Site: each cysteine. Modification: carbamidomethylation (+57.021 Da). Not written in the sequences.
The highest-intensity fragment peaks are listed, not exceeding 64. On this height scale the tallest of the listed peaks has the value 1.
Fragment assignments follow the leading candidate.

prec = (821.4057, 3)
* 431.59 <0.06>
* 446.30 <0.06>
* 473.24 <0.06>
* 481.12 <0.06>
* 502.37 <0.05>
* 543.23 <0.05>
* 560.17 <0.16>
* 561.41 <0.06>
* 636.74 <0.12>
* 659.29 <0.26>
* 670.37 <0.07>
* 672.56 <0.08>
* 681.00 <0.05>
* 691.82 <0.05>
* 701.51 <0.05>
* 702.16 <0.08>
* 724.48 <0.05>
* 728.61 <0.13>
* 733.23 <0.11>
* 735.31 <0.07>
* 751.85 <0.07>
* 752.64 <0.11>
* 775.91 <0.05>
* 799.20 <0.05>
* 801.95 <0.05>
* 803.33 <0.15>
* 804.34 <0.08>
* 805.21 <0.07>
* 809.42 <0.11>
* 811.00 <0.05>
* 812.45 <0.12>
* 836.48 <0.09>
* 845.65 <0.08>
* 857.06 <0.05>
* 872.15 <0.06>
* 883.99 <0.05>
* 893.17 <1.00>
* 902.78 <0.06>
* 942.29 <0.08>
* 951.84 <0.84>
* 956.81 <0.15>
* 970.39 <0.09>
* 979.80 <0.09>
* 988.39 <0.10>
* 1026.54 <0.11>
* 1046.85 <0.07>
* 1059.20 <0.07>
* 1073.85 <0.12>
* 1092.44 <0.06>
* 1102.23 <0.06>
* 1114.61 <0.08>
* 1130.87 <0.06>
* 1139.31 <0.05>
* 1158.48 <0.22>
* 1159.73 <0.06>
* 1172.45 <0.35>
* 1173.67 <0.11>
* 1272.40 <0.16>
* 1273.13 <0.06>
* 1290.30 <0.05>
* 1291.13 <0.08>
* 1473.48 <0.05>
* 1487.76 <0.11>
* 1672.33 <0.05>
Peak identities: y5-NH3 at 543.23, y5 at 560.17, y12++ or b14-H2O++ at 636.74, y6 at 659.29, b15++ at 702.16, b9-H2O at 799.20, b18++ at 845.65, b19-H2O++ at 893.17, b20++ at 951.84, y9-H2O at 970.39, y9 at 988.39, b22++ at 1073.85, b24++ at 1158.48, y11 at 1172.45, b14-H2O at 1272.40, b14 at 1290.30
First choice: ANDDAGDGTTTATVLAQ(deam)SIVNEGLK (medium); else ANDDAGDGTTTATVLAQSIVN(deam)EGLK (very low)
The fragments leave the site open.

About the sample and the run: enzyme=trypsin. Fragmentation was carried out by CID, with LTQ Orbitrap as the instrument. The fragment scans are low resolution (about ±0.5 m/z).